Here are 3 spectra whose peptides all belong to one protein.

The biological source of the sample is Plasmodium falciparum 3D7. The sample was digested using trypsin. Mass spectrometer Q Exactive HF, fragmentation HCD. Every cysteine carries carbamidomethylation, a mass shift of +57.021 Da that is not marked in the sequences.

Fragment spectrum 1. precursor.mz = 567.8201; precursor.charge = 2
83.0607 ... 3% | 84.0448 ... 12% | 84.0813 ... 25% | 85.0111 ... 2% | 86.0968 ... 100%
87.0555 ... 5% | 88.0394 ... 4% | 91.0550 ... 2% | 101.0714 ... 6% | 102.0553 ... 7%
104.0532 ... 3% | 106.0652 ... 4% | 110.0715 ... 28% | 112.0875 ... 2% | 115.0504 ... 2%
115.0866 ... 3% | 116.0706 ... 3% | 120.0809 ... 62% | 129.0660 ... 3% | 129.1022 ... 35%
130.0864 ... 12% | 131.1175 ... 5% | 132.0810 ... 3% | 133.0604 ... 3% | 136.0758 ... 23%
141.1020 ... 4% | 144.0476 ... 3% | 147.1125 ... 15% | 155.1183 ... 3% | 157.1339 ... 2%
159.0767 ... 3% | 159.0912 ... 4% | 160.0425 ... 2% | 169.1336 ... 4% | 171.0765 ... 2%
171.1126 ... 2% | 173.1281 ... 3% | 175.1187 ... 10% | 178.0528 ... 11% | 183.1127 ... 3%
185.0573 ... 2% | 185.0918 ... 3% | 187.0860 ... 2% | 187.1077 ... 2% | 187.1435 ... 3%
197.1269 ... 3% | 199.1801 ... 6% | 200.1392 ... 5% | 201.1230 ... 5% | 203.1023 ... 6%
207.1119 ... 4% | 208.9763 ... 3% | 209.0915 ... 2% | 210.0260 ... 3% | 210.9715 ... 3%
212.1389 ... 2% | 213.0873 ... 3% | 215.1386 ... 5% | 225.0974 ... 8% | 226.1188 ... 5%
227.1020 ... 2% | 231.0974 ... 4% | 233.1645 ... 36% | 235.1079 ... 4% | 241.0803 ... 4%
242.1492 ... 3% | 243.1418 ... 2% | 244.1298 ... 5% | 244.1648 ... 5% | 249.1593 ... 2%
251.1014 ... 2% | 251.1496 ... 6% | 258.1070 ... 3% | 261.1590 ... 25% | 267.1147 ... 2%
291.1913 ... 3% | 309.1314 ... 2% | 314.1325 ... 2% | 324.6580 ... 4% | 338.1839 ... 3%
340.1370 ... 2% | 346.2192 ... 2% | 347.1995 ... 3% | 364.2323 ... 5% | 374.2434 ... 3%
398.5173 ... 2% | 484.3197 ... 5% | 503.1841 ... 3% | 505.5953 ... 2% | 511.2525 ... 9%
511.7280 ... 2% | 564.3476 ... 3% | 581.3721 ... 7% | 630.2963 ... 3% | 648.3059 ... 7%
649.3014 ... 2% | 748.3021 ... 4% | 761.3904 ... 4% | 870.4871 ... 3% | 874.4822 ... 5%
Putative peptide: FLLLHSYNK, probability 98%
Marked peaks: 84.0813 [Imm-K-NH3] | 86.0968 [Imm-L/I] | 87.0555 [Imm-N] | 110.0715 [Imm-H] | 120.0809 [Imm-F] | 129.1022 [y1-H2O] | 130.0864 [y1-NH3] | 136.0758 [Imm-Y] | 147.1125 [y1] | 225.0974 [int(HS)] | 233.1645 [a2] | 244.1298 [y2-NH3] | 251.1014 [int(SY)] | 251.1496 [int(LH)] | 261.1590 [b2] | 324.6580 [y5^2] | 338.1839 [int(LHS)] | 364.2323 [int(LLH)] | 374.2434 [b3] | 511.2525 [y4] | 630.2963 [y5-H2O] | 648.3059 [y5] | 761.3904 [y6] | 874.4822 [b7]

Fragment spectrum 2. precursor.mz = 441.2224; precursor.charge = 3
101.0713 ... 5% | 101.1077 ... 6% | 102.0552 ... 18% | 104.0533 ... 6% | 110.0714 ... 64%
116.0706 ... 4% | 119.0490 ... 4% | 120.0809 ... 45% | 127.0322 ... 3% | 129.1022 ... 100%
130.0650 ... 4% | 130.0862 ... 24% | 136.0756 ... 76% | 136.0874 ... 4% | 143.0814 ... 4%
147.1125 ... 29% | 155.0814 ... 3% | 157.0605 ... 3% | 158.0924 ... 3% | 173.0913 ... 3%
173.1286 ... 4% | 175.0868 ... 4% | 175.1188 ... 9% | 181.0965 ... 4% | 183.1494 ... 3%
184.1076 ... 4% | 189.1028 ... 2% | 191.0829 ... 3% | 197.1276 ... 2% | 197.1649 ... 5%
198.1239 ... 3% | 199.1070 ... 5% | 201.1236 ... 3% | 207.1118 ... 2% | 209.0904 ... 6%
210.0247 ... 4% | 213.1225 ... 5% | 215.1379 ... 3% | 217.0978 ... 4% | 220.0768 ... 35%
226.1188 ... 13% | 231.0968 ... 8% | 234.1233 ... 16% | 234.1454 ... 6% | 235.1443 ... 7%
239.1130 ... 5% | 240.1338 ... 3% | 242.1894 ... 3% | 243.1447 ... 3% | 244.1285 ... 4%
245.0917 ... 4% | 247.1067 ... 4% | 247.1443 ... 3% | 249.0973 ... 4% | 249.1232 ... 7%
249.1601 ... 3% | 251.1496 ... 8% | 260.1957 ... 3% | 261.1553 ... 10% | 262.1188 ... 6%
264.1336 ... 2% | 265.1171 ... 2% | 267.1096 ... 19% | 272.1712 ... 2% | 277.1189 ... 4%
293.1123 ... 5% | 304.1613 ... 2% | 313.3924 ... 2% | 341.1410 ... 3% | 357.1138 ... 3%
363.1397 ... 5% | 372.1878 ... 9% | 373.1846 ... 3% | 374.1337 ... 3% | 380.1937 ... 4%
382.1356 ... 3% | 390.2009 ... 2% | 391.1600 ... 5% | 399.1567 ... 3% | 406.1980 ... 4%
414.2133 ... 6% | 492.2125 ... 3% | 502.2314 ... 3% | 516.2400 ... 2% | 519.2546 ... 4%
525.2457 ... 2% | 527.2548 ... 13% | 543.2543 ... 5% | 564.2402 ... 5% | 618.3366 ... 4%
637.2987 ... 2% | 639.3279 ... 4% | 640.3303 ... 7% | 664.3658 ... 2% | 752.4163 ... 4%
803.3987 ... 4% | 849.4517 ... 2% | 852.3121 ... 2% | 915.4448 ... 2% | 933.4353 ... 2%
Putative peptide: KNFEYLHENK, probability 99%
Marked peaks: 101.1077 [a1] | 102.0552 [Imm-E] | 110.0714 [Imm-H] | 120.0809 [Imm-F] | 129.1022 [y1-H2O] | 130.0862 [y1-NH3] | 136.0756 [Imm-Y] | 147.1125 [y1] | 226.1188 [b2-NH3] | 234.1233 [int(NF-CO)] | 239.1130 [int(HE-CO)] | 243.1447 [b2] | 244.1285 [y2-NH3] | 249.0973 [int(HE-H2O)] | 249.1232 [int(FE-CO)] | 251.1496 [int(LH)] | 261.1553 [y2] | 262.1188 [int(NF)] | 264.1336 [y4^2] | 265.1171 [int(EY-CO)] | 267.1096 [int(HE)] | 277.1189 [int(FE)] | 293.1123 [int(EY)] | 372.1878 [y3-H2O] | 373.1846 [b3-NH3] | 380.1937 [int(LHE)] | 390.2009 [y3] | 391.1600 [int(NFE)] | 406.1980 [int(EYL)] | 414.2133 [int(YLH)] | 502.2314 [b4-NH3] | 519.2546 [b4] | 527.2548 [y4] | 543.2543 [int(EYLH)] | 640.3303 [y5] | 803.3987 [y6] | 915.4448 [b7-NH3]

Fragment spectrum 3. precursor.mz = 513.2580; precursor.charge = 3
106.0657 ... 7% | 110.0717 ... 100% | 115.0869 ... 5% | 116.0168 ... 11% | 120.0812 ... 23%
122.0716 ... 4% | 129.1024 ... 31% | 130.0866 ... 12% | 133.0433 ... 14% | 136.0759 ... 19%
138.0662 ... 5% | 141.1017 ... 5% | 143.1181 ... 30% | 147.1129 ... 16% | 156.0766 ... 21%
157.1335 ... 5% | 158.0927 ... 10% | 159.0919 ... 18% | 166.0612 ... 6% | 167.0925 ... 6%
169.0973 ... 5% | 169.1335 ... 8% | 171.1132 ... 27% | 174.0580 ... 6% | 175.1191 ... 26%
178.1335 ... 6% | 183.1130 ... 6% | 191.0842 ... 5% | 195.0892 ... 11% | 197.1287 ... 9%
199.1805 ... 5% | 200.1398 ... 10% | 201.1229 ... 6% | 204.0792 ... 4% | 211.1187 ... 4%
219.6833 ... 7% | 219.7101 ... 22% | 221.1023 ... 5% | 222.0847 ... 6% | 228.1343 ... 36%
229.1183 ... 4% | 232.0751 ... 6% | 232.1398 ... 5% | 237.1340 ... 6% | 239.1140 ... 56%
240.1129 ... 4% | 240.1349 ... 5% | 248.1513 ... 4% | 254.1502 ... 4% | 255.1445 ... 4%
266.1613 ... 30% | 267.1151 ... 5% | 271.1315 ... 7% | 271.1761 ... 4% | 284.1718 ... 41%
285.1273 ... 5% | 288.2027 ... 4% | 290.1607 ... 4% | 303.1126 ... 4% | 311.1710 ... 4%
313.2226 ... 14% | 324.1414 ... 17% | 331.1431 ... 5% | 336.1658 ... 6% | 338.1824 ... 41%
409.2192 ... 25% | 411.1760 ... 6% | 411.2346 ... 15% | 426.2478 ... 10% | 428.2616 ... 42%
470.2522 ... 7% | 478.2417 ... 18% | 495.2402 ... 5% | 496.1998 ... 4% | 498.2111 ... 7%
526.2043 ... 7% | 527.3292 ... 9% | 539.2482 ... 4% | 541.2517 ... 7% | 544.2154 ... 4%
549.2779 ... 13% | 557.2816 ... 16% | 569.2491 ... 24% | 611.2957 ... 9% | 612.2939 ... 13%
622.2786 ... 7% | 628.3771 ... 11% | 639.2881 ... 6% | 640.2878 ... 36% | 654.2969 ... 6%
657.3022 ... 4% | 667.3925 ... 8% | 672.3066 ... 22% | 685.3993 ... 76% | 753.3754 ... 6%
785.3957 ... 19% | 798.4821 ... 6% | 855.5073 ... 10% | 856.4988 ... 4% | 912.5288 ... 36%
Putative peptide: THVACAIIDSWHK, probability 99%
Marked peaks: 110.0717 [Imm-H] | 129.1024 [y1-H2O] | 130.0866 [y1-NH3] | 133.0433 [Imm-C(cam)] | 147.1129 [y1] | 159.0919 [Imm-W] | 211.1187 [a2] | 221.1023 [b2-H2O] | 239.1140 [b2] | 266.1613 [y2-H2O] | 284.1718 [y2] | 285.1273 [b5^2] | 303.1126 [int(ACA)] | 331.1431 [int(VAC)] | 338.1824 [b3] | 409.2192 [b4] | 411.1760 [int(SWH)] | 470.2522 [y3] | 526.2043 [int(DSWH)] | 541.2517 [a5] | 557.2816 [y4] | 569.2491 [b5] | 612.2939 [a6] | 622.2786 [b6-H2O] | 640.2878 [b6] | 654.2969 [y5-H2O] | 672.3066 [y5] | 753.3754 [b7] | 785.3957 [y6]

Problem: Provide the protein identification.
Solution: Erythrocyte membrane-associated antigen (PF3D7_0703500, Q8IC35).